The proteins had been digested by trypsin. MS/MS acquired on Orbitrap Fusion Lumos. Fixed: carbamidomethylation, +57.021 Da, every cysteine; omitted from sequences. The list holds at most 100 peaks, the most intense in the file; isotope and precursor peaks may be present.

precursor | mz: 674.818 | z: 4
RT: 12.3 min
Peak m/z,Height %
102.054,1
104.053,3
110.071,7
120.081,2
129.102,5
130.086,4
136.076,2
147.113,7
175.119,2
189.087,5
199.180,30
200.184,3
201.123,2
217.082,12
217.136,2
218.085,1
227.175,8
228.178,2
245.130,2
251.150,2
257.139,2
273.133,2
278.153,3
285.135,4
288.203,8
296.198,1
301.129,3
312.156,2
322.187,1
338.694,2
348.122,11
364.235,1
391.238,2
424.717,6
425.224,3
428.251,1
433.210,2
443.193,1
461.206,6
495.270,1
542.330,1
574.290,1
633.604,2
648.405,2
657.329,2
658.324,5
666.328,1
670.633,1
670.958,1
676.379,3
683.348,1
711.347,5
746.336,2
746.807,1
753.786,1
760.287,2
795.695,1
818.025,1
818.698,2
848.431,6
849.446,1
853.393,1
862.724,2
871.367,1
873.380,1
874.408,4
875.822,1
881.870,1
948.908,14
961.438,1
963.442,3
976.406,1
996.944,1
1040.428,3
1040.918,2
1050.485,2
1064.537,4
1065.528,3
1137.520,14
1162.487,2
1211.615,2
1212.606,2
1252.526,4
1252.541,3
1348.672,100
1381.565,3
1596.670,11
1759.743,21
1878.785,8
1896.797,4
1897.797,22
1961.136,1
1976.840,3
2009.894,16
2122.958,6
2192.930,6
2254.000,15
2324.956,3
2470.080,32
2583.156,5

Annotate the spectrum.
| m/z | ion |
|---|---|
| 147.11 | y1 |
| 278.15 | y2 |
| 391.24 | y3 |
| 338.69 | y5^2 |
| 848.43 | y7 |
| 424.72 | y7^2 |
| 963.44 | y8 |
| 1050.49 | y9 |
| 1137.52 | y10 |
| 1252.54 | y11 |
| 461.21 | y12^3 |
| 1596.67 | y14 |
| 1759.74 | y15 |
| 1896.80 | y16 |
| 948.91 | y16^2 |
| 2009.89 | y17 |
| 670.63 | y17^3 |
| 2122.96 | y18 |
| 2254.00 | y19 |
| 2470.08 | y21 |
| 2583.16 | y22 |
| 227.18 | b2 |
| 574.29 | b5 |
| 129.10 | y1-H2O |
| 130.09 | y1-NH3 |
| 746.81 | y13-NH3^2 |
| 871.37 | y15-H2O^2 |
| 1878.79 | y16-H2O |
| 996.94 | y17-NH3^2 |
| 296.20 | b3-H2O |
| 199.18 | a2 |
| 189.09 | int. SE-CO |
| 201.12 | int. LS |
| 217.08 | int. SE |
| 217.14 | int. ML-CO |
| 245.13 | int. ML |
| 251.15 | int. LH |
| 273.13 | int. HY-CO |
| 301.13 | int. HY |
| 348.12 | int. SEM |
| 364.24 | int. LLH |
| 102.05 | Imm-E |
| 104.05 | Imm-M |
| 110.07 | Imm-H |
| 136.08 | Imm-Y |
| 200.18 | a2 iso1 |
| 218.09 | int. SE iso1 |
| 228.18 | b2 iso1 |

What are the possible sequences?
{"LLSEMLLHYSQEDSSDGDRELMK": "99%"}

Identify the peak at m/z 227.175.
m/z 227.175 corresponds to b2, i.e. the first 2 residues (LL), charge 1+.